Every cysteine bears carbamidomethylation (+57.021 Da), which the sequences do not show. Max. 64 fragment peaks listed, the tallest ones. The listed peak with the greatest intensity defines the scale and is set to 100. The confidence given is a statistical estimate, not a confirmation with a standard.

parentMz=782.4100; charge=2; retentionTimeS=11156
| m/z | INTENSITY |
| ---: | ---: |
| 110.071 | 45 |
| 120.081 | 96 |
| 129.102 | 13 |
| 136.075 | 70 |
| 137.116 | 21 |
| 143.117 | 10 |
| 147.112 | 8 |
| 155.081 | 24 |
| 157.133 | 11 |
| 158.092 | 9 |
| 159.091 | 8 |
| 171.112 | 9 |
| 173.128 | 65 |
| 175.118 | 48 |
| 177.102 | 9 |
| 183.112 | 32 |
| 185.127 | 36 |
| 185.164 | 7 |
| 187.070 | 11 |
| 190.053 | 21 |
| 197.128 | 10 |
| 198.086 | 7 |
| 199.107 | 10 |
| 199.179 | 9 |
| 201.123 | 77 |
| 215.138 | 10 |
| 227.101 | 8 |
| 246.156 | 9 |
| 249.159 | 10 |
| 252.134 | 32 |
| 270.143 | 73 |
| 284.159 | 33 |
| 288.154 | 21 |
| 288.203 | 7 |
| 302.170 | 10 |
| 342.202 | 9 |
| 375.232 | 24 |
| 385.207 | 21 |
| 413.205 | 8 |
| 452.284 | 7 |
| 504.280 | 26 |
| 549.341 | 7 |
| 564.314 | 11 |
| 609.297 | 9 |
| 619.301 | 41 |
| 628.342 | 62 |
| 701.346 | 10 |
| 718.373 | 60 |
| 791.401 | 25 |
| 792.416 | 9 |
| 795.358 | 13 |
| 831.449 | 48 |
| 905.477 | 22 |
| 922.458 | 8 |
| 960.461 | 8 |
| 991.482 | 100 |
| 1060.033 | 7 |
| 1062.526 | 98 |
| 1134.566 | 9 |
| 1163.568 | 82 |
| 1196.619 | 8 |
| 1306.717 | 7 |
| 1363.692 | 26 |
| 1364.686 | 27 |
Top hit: VTSLTACLVDQ(+0.98)SLR
P(correct): 90%
Theoretical neutral mass: 1562.7974 Da | Precursor mass error: +5.1 ppm | Backbone bonds with an ion: 12 of 13 | Organism: Homo sapiens
Peak annotations: {"175.118": "y1", "288.203": "y2", "375.232": "y3", "504.280": "y4", "619.301": "y5", "718.373": "y6", "831.449": "y7", "991.482": "y8", "1062.526": "y9", "1163.568": "y10", "1363.692": "y12", "201.123": "b2", "288.154": "b3", "158.092": "y1-17", "701.346": "y6-17", "183.112": "b2-18", "270.143": "b3-18", "173.128": "a2", "197.128": "internal LT-18", "215.138": "internal LT", "284.159": "internal TSL-18", "302.170": "internal TSL", "1364.686": "y12 M+1"}

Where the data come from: Sample origin: Homo sapiens. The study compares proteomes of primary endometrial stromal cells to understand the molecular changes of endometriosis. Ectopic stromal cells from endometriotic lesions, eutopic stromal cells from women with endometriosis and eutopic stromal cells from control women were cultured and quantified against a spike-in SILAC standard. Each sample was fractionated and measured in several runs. Experimental condition: material: eutopic endometrial stromal cells; method: SILAC spike-in standard, Q Exactive LC-MS/MS. Digestion: trypsin. Fragmentation method: HCD.